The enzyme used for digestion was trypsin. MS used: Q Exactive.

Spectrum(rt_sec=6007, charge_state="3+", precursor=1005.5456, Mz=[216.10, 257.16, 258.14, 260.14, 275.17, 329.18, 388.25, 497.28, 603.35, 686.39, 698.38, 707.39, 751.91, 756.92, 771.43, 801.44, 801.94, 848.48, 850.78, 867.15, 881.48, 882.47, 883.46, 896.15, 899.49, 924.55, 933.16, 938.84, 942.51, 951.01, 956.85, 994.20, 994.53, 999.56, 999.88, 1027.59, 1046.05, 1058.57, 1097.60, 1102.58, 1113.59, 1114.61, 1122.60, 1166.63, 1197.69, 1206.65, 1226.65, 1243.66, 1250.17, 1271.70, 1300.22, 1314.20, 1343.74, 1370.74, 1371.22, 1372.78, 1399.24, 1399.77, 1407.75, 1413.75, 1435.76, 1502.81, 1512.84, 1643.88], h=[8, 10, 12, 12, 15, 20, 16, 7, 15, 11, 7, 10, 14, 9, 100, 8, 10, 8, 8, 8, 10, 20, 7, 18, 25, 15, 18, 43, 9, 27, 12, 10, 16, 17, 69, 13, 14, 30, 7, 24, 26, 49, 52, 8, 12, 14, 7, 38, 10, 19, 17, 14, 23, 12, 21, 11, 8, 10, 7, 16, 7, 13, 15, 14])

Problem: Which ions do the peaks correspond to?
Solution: internal-QS 216.10; y2-H2O 257.16; y2-NH3 258.14; internal-MK 260.14; y2 275.17; b3 329.18; y3 388.25; internal-PASQL 497.28; y5 603.35; y12++ 686.39; b14-H2O++ 698.38; b14++ 707.39; y13++ 751.91; b15++ 756.92; y7 771.43; y14++ 801.44; y14++ iso1 801.94; y8-H2O 881.48; y8-NH3 882.47; y25+++ 896.15; y8 899.49; b9 924.55; y26+++ 938.84; b18-NH3++ 942.51; b18++ 951.01; b19++ 994.53; p-H2O+++ 999.56; p-NH3+++ 999.88; y9 1027.59; y19++ 1046.05; b20++ 1058.57; y10-NH3 1097.60; y20++ 1102.58; b21-H2O++ 1113.59; y10 1114.61; b21++ 1122.60; y21++ 1166.63; b12 1197.69; b23++ 1206.65; y11-NH3 1226.65; y11 1243.66; b24++ 1250.17; y23++ 1271.70; y24++ 1300.22; b25++ 1314.20; y25++ 1343.74; b26++ 1370.74; y26-NH3++ 1399.24; y26++ 1407.75; b14 1413.75; y13 1502.81; b15 1512.84; b16 1643.88

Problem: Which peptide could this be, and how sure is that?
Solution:
1. SIQSGPLKISSVSEVMKESKQPASQLQK (prob. 99%)